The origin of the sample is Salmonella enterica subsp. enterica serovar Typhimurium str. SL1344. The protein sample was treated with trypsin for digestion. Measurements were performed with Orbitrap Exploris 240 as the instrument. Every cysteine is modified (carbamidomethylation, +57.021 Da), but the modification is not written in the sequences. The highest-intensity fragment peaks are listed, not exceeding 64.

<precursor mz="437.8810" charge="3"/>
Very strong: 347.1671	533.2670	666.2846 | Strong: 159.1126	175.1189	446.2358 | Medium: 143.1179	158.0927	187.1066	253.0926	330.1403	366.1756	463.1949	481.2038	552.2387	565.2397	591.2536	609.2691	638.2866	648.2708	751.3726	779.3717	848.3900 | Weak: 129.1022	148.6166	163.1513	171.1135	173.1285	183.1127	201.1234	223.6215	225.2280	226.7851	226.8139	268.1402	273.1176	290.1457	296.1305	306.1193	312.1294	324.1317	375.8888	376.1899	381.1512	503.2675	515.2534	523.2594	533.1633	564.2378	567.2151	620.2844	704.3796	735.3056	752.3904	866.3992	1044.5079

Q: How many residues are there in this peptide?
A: 13 residues in total.

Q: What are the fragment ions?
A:
143.1179  GI-CO internal
158.0927  y(1)-NH3
159.1126  SV-CO internal
171.1135  GI internal
175.1189  y(1)
187.1066  SV internal
201.1234  a(2)
223.6215  y(4)²⁺
253.0926  HD internal
273.1176  y(2)-NH3
290.1457  y(2)
296.1305  b(6)-H2O²⁺
324.1317  HDA internal
330.1403  y(3)-NH3
347.1671  y(3)
366.1756  b(3)
381.1512  HDAG internal
446.2358  y(4)
463.1949  b(4)-H2O
481.2038  b(4)
515.2534  y(5)-H2O
533.2670  y(5)
552.2387  b(5)
591.2536  b(6)-H2O
638.2866  a(7)
648.2708  b(7)-H2O
666.2846  b(7)
751.3726  a(8)
779.3717  b(8)
848.3900  b(9)-H2O
866.3992  b(9)

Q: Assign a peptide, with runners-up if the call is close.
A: EVHDAGGISVGDR
How sure: 0.99